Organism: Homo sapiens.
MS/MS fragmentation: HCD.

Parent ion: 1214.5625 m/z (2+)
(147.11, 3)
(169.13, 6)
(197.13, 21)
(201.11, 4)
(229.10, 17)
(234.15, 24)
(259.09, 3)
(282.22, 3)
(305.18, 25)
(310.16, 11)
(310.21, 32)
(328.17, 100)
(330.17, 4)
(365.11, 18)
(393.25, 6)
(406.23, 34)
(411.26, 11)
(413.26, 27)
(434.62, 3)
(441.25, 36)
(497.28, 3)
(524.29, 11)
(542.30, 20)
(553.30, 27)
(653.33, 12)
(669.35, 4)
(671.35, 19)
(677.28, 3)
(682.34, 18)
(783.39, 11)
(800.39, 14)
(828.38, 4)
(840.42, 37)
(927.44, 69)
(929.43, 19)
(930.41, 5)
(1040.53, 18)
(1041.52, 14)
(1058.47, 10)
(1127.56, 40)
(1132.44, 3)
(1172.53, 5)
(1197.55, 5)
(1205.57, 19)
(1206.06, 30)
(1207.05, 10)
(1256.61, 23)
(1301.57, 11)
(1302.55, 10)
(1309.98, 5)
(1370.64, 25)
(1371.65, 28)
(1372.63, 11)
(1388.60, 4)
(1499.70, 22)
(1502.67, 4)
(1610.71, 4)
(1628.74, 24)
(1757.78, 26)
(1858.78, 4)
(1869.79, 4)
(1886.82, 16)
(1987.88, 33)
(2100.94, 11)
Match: MPVITEEEENESLSGTEFTASK (very strong, 99%)
Modified residues: none; Intensity explained: 90%; Cleavages seen: 20 of 21; Taxon: Homo sapiens; Precursor neutral mass: 2427.110 Da
What each peak is: 328.17: b3; 927.44: y9; 1127.56: y11; 840.42: y8; 441.25: b4; 406.23: y4; 1987.88: y18; 310.21: int PVI; 1206.06: prec-NH3++; 1371.65: y13 isotope; 413.26: a4; 553.30: y5; 1757.78: y16; 305.18: y3; 1370.64: y13; 1628.74: y15; 234.15: y2; 1256.61: y12; 1499.70: y14; 197.13: int PV; 542.30: b5; 929.43: b8; 671.35: b6; 1205.57: prec-H2O++; 682.34: y6; 1040.53: y10; 229.10: b2; 1886.82: y17; 800.39: b7; 653.33: b6-H2O; 2100.94: y19; 524.29: b5-H2O; 783.39: y7; 1301.57: b11; 310.16: b3-H2O; 411.26: int PVIT; 1058.47: b9; 169.13: int PV-CO; 1172.53: b10; 201.11: a2; 1869.79: y17-NH3; 1858.78: b17-NH3; 1610.71: y15-H2O; 669.35: int PVITEE; 1388.60: b12; 330.17: int ESL; 147.11: y1; 259.09: int EE